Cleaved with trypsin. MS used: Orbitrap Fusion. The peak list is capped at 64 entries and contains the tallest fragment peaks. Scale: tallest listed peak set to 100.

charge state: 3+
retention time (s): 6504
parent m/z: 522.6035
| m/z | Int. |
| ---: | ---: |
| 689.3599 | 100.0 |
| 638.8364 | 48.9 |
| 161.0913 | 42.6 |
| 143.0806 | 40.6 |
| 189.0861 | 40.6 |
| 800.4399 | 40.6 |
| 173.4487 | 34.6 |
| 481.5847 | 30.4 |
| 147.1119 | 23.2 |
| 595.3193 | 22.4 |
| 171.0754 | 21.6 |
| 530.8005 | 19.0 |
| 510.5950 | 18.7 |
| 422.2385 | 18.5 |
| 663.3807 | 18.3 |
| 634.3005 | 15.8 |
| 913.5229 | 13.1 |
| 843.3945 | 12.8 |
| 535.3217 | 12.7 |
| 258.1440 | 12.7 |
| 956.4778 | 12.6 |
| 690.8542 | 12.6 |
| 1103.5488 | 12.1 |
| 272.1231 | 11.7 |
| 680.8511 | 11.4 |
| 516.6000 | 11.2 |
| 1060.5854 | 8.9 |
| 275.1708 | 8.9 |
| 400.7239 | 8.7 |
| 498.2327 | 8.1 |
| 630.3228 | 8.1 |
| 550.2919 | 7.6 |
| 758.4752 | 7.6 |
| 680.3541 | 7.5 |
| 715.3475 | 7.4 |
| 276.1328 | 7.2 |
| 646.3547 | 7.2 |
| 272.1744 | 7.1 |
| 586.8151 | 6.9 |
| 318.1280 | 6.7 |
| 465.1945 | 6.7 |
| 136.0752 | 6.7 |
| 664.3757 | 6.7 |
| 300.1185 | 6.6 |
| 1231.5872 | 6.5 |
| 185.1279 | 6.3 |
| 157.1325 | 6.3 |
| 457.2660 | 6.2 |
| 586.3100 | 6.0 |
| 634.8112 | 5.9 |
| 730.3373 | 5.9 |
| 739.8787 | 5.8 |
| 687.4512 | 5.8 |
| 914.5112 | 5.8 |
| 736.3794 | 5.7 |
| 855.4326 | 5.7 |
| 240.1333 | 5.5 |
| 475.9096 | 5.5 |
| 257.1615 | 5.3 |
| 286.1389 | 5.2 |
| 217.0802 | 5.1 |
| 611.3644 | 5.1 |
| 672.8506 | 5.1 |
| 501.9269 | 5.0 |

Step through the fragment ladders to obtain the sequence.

The 3+ precursor at m/z 522.6035 corresponds to a neutral mass of 1564.789 Da.

y ladder (C-terminus first), start = water + proton (19.018):
y1 147.1119: +128.0941 = K
y2 275.1708: +128.0589 = Q
y3 422.2385: +147.0677 = F
y4 535.3217: +113.0832 = L/I
y5 663.3807: +128.0590 = Q
y6 800.4399: +137.0592 = H
y7 913.5229: +113.0830 = L/I
y8 1060.5854: +147.0625 = F
Last y ion to MH+: 505.21 = residues not identified by this step

That gives [gap 505.21]FLHQLFQK; these steps do not settle the rest. L stands for leucine or isoleucine, which have the same mass.

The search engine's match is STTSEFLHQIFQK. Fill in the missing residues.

505.21 = STTSE (calculated 505.202)
Total: 1564.789 Da calculated, 1564.789 Da from the precursor.

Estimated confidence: high, 99%
Fragment matches:
- 147.1119: y(1)+
- 275.1708: y(2)+
- 422.2385: y(3)+
- 535.3217: y(4)+
- 663.3807: y(5)+
- 800.4399: y(6)+
- 400.7239: y(6)++
- 913.5229: y(7)+
- 457.2660: y(7)++
- 1060.5854: y(8)+
- 530.8005: y(8)++
- 595.3193: y(9)++
- 638.8364: y(10)++
- 689.3599: y(11)++
- 739.8787: y(12)++
- 189.0861: b(2)+
- 257.1615: y(2)-H2O+
- 258.1440: y(2)-NH3+
- 646.3547: y(5)-NH3+
- 586.3100: y(9)-H2O++
- 630.3228: y(10)-NH3++
- 680.3541: y(11)-H2O++
- 680.8511: y(11)-NH3++
- 171.0754: b(2)-H2O+
- 272.1231: b(3)-H2O+
- 161.0913: a(2)+
- 516.6000: parent-H2O+++
- 217.0802: int SE
- 276.1328: int FQ
- 300.1185: int TSE-H2O
- 318.1280: int TSE
- 465.1945: int TSEF
- 586.8151: y(9)-H2O++ M+1